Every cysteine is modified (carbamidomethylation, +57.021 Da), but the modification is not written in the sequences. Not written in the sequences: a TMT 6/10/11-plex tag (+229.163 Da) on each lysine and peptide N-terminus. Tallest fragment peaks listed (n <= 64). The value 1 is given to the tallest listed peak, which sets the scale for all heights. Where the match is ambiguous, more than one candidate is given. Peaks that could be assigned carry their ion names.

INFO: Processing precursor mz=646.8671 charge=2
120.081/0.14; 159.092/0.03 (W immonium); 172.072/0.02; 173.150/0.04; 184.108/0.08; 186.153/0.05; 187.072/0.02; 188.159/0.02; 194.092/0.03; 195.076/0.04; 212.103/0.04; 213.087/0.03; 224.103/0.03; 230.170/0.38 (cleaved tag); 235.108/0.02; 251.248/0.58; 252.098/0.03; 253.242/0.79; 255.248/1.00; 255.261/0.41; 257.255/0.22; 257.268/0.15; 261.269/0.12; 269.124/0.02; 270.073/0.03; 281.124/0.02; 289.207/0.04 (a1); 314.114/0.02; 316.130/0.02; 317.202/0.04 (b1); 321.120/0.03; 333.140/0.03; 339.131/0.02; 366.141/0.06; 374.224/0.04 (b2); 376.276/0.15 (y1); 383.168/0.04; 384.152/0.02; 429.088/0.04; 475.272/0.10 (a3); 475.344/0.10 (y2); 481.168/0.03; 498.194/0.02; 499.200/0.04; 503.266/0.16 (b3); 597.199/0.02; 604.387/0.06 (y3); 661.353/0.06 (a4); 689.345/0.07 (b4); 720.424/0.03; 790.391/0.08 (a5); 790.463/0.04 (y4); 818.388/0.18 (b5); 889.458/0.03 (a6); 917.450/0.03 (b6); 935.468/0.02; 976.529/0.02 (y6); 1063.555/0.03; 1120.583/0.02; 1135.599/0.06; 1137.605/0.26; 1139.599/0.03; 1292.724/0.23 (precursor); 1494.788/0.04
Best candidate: SGEWEVK (prob. 99%)
Modified residues: only the fixed ones
Formula: C53[13C]8H95N11[15N]2O17
Bonds covered: 6 of 6
Neutral mass: 1291.720 Da
Order not fixed by the main ion series: none

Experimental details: The sample under study is from Cyprinodon variegatus. Recorded for this sample: run type: fraction series; material: liver; sex: male; TMT mix: 5 ethinyl estradiol 100 ng/L pools and 5 solvent control (DMSO) pools; time: 7 days exposure. Proteolysis was carried out with trypsin. Mass spectrometer used: LTQ Orbitrap Elite.